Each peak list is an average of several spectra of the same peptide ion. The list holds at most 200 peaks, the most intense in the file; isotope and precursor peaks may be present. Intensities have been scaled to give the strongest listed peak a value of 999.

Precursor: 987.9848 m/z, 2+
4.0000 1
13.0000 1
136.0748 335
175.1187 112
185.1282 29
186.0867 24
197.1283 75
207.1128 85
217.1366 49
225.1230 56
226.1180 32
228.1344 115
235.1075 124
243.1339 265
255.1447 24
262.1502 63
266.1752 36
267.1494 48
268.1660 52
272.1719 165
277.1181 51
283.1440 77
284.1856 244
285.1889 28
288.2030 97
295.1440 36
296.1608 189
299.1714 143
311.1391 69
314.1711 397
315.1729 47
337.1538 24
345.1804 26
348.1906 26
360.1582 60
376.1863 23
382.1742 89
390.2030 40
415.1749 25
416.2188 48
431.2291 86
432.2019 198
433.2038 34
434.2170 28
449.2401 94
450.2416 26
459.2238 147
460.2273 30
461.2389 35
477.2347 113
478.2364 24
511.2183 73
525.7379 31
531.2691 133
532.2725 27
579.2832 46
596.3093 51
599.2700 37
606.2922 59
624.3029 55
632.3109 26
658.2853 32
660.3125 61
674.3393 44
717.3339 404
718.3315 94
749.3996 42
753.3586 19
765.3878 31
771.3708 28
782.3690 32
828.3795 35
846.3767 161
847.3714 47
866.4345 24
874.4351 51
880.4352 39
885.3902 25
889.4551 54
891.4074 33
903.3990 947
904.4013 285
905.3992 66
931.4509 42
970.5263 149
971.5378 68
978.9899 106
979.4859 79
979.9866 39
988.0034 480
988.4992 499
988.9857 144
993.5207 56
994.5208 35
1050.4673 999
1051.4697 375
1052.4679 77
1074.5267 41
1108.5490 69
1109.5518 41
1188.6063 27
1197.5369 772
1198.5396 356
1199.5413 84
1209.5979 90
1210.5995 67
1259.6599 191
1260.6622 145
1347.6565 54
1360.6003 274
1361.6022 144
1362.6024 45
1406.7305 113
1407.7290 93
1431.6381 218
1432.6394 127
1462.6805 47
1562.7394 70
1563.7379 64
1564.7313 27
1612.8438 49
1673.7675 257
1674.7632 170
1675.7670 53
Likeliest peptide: IN[Deamidated]ALTDHTDLMTTLMQR
How sure: 90%
Alternative assignments: none in contention
Formula: C82H139N23O29S2
Calculated monoisotopic mass: 1973.9550 Da
Explained intensity: 8%
Cleavages seen: 9 of 16
Protein's organism: Escherichia coli
Stretches of unproven order: N2-L4, T5-H7, T12-L14, M15-Q16
Explained peaks: 175.1187 [y1] | 434.2170 [y3] | 749.3996 [y6] | 771.3708 [b14(2+)] | 828.3795 [b15-NH3(2+)] | 880.4352 [y7] | 931.4509 [y16(2+)] | 978.9899 [prec-H2O(2+)] | 979.4859 [prec-H2O(2+) isotope] | 979.9866 [prec-H2O(2+) 2nd isotope] | 993.5207 [y8] | 994.5208 [y8 isotope] | 1108.5490 [y9] | 1109.5518 [y9 isotope] | 1209.5979 [y10] | 1210.5995 [y10 isotope] | 1562.7394 [y13] | 1563.7379 [y13 isotope] | 1564.7313 [y13 2nd isotope]

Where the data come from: Species sampled: Escherichia coli. How were the ions fragmented? By HCD.